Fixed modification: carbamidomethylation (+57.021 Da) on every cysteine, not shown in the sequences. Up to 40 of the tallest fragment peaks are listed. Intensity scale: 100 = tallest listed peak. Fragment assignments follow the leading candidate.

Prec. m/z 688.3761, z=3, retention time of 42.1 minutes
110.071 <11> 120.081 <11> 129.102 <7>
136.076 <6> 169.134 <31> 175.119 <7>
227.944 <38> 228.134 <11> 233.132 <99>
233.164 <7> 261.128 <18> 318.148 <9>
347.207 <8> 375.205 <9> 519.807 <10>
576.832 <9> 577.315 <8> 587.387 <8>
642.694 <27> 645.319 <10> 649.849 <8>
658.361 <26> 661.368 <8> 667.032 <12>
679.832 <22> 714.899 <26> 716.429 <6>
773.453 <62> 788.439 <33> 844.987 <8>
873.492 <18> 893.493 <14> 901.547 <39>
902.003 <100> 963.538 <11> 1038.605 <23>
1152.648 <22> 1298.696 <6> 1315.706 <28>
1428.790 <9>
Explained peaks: 175.12 (y1); 587.39 (y5); 716.43 (y6); 773.45 (y7); 901.55 (y8); 1038.61 (y9); 519.81 (y9(2+)); 1152.65 (y10); 576.83 (y10(2+)); 1315.71 (y11); 658.36 (y11(2+)); 1428.79 (y12); 714.90 (y12(2+)); 788.44 (y13(2+)); 844.99 (y14(2+)); 873.49 (y15(2+)); 902.00 (y16(2+)); 261.13 (b2); 318.15 (b3); 1298.70 (y11-NH3); 649.85 (y11-NH3(2+)); 893.49 (y16-NH3(2+)); 233.13 (a2); 228.13 (IGG internal); 375.21 (GGLF internal); 110.07 (imm(H)); 120.08 (imm(F)); 136.08 (imm(Y))
Plausible peptides:
1) M[Oxidation]IGGLFIYNHKGEVLISR [almost certain]
Error: +1.5 ppm | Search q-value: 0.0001

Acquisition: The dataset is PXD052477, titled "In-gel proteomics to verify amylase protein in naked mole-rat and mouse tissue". The study covers Mus musculus and Heterocephalus glaber. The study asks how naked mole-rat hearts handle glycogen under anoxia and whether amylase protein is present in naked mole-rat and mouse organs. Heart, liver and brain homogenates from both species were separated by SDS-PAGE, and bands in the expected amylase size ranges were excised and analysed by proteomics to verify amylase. Sample details: extract: in-gel tryptic digest. Protein digestion was performed with trypsin. The fragmentation method was HCD, and the measurements were made on Orbitrap Exploris 480.